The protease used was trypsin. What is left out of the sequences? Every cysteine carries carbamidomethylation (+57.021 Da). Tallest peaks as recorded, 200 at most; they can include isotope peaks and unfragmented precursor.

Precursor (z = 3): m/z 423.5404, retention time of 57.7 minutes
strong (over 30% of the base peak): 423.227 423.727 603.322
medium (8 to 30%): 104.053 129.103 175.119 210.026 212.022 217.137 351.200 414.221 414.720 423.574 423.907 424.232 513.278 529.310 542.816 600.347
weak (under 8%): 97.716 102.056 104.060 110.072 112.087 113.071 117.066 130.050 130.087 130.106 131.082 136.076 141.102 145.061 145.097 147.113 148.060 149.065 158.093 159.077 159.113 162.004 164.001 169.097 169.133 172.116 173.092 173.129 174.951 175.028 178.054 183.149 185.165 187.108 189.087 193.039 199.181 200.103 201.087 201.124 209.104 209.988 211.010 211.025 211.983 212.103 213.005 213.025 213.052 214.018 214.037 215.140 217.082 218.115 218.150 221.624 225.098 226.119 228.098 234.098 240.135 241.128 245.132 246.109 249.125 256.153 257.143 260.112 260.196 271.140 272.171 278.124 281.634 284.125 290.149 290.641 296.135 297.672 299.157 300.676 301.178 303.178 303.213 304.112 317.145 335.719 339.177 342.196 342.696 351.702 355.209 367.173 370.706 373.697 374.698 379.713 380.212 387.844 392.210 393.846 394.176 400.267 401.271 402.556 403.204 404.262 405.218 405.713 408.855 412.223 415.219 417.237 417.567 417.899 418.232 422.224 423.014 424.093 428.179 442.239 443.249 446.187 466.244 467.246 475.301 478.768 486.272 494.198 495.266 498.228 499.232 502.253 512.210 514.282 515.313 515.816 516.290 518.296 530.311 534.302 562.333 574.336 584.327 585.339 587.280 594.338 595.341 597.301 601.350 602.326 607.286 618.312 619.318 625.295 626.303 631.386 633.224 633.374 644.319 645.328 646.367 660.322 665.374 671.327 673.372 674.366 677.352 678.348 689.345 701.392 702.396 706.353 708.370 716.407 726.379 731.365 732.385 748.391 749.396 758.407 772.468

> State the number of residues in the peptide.
It has 12 residues.

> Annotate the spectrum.
102.06 immonium E, 104.05 immonium M, 110.07 immonium H, 129.10 y1-18, 130.09 y1-17, 130.11 y1-18 isotope, 131.08 a2, 147.11 y1, 159.08 b2, 201.12 y2-17, 218.15 y2, 221.62 y4(2+), 257.14 y5(2+), 278.12 b3-18, 296.14 b3, 355.21 y3, 424.23 y4-18, 442.24 y4, 494.20 b5-18, 495.27 y5-18, 512.21 b5, 513.28 y5, 514.28 y5 isotope, 597.30 a6, 607.29 b6-18, 625.30 b6, 626.30 b6 isotope, 644.32 y6, 645.33 y6 isotope

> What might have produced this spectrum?
GTHSELMASHAK
Posterior probability: 99%
Apparently also in the isolation window: RVTGTSAKYQR (3+), giving 175.12 y1, 303.18 y2, 466.24 y3, 594.34 y4, 602.33 b6, 665.37 y5